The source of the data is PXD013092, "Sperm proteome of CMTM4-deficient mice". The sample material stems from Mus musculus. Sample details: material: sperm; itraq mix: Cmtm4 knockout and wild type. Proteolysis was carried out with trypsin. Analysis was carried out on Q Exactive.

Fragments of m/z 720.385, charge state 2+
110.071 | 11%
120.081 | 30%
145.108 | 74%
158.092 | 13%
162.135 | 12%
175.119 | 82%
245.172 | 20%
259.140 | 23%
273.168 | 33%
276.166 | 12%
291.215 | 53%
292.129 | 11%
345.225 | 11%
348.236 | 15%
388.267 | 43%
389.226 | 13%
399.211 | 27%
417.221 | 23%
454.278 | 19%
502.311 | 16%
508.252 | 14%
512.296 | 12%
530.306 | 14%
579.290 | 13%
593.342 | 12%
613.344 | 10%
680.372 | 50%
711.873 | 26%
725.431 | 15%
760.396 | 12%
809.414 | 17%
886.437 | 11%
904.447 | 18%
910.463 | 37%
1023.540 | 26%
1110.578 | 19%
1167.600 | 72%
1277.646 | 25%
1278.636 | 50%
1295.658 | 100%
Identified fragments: 175.119 y1 | 276.166 y2 | 593.342 y5 | 680.372 y6 | 809.414 y7 | 910.463 y8 | 1023.540 y9 | 1110.578 y10 | 1167.600 y11 | 273.168 b1 | 417.221 b3 | 530.306 b4 | 760.396 b6 | 904.447 b8 | 158.092 y1-NH3 | 259.140 y2-NH3 | 399.211 b3-H2O | 512.296 b4-H2O | 613.344 b5-H2O | 886.437 b8-H2O | 245.172 a1 | 389.226 a3 | 502.311 a4 | 711.873 prec-NH3 2+ | 292.129 int SGF | 120.081 Imm-F | 145.108 whole tag
First choice: [iTRAQ4plex]-QGSLTESGFLTR
ID confidence: 0.99
Chemical formula: C59[13C]3H102N17[15N]O21 | Calculated mass: 1438.7538 Da | Intensity explained: 65% | From protein: Hormone-sensitive lipase (Lipe, E9Q4M2) | Organism: Mus musculus